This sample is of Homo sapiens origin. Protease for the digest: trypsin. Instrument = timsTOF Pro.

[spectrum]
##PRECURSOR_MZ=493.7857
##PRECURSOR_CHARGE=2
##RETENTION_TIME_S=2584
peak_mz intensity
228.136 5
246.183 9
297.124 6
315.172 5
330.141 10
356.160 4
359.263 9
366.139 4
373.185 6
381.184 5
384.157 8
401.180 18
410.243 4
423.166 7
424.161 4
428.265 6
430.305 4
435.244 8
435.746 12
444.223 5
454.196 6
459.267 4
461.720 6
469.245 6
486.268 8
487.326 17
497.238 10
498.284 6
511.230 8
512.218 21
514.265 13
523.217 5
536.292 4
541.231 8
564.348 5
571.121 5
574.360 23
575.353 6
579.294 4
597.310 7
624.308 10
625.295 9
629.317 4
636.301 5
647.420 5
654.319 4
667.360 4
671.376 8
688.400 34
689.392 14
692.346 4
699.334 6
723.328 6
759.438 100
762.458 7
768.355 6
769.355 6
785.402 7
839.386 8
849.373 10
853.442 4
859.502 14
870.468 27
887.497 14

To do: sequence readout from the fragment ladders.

The precursor sits at m/z 493.7857 with charge 2+, so the neutral mass is 985.557 Da.

y ladder, starting at 19.018 for water plus a proton, read from the C-terminus:
y2 246.183: +227.165 = a gap consistent with K + V
y3 359.263: +113.080 = L/I
y4 430.305: +71.042 = A
y5 487.326: +57.021 = G
y6 574.360: +87.034 = S
y7 688.400: +114.040 = N
y8 759.438: +71.038 = A
y9 887.497: +128.059 = Q
From the final y ion to the full peptide (MH+): 99.07 = V

That gives VQANSGAL(227.165 Da); these steps do not settle the rest. Read L as L or I.

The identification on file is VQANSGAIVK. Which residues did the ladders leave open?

VK accounts for the 227.165 gap (calc. 227.163).
Calculated mass 985.556 Da; observed 985.557 Da.

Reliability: 0.99
Marked peaks: 228.14 [b2]; 246.18 [y2]; 330.14 [int. ANSG]; 359.26 [y3]; 401.18 [int. QANS]; 430.31 [y4]; 435.24 [y9-H2O(2+)]; 435.75 [y9-NH3(2+)]; 487.33 [y5]; 574.36 [y6]; 671.38 [y7-NH3]; 688.40 [y7]; 759.44 [y8]; 870.47 [y9-NH3]; 887.50 [y9]